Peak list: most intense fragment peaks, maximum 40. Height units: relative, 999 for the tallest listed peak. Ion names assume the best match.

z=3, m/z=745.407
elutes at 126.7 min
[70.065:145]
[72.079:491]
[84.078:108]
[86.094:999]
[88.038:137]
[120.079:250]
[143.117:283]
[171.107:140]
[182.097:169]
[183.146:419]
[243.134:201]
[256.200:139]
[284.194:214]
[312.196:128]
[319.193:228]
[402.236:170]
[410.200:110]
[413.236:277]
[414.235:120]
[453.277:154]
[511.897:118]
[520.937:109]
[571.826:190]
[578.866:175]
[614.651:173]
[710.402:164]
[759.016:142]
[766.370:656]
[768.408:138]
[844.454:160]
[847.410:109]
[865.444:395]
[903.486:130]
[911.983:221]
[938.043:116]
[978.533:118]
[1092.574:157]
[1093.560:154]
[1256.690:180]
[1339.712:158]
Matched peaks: [(319.193, "y3+"), (766.370, "y7+"), (865.444, "y8+"), (978.533, "y9+"), (1092.574, "y10+"), (284.194, "b3+"), (413.236, "b4+"), (710.402, "b7+"), (1256.690, "b12+"), (143.117, "a2+"), (256.200, "a3+"), (243.134, "internal IE"), (70.065, "immonium P"), (72.079, "immonium V"), (86.094, "immonium L/I"), (88.038, "immonium D"), (120.079, "immonium F")]
Sequences that fit:
* GLIEPISSVFVNLVNADFTAK [90%]
Modifications: none
Formula: C103H164N24O31
Monoisotopic mass: 2233.1994 Da
Share of listed intensity explained: 58%
Bond coverage: 8 of 20
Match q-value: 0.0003
Precursor neutral mass: 2233.199 Da
Residues whose order the peaks leave open: G1-I3, P5-S7, S8-V11, N15-F18, T19-K21

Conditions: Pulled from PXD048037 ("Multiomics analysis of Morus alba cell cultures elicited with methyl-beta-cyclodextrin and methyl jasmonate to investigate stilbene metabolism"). Species sampled: Morus alba. The sample: material: suspension culture cells; extract: total protein, phenol extraction, tryptic digest. The peptides come from proteins digested with trypsin. Peptides were fragmented with CID and the spectra were recorded on 6550 iFunnel Q-TOF LC/MS.